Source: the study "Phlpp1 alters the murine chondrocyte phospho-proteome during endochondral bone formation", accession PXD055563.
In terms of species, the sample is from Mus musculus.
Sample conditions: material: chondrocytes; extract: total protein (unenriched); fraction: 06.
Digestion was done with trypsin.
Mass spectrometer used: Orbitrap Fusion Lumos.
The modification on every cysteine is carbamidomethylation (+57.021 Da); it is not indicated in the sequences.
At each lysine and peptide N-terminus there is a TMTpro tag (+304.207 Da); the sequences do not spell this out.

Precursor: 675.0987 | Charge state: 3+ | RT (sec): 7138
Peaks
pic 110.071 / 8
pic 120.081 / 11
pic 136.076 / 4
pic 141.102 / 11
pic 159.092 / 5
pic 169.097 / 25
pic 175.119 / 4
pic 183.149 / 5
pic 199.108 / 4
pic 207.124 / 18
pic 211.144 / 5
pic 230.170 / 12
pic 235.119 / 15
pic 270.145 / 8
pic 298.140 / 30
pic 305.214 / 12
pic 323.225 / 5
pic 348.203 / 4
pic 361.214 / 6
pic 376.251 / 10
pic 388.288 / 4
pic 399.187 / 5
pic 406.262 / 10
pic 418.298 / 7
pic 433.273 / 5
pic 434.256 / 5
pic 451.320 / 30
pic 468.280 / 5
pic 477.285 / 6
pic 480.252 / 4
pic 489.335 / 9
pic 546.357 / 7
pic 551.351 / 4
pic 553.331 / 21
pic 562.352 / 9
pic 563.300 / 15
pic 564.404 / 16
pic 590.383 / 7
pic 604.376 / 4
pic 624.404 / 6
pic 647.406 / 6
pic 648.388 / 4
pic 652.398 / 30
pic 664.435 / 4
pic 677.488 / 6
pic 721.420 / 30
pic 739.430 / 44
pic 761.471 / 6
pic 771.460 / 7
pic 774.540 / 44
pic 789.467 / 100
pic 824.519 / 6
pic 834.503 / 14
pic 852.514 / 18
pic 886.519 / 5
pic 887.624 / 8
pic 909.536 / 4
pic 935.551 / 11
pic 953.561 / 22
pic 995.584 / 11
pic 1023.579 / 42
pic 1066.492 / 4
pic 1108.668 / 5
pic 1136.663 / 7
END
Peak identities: 110.071 (imm(H)) | 305.214 (tag ion) | 348.203 (internal LPH) | 406.262 (a_1) | 434.256 (b_1) | 451.320 (y_1) | 563.300 (b_2) | 564.404 (y_2) | 648.388 (a_3) | 677.488 (y_3) | 761.471 (a_4) | 771.460 (b_4-18) | 774.540 (y_4) | 789.467 (b_4) | 886.519 (b_5) | 887.624 (y_5) | 995.584 (a_6) | 1023.579 (b_6) | 1108.668 (a_7) | 1136.663 (b_7)
Candidate peptides:
#1 EELLPHLLPLLK	confident
Modified residues: only the fixed ones; Formula: C84[13C]14H165N17[15N]4O23; Monoisotopic mass: 2022.2738 Da; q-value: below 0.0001; Protein match: Transportin-2 (Tnpo2, Q99LG2); Neutral mass: 2022.274 Da; Residues whose order the peaks leave open: none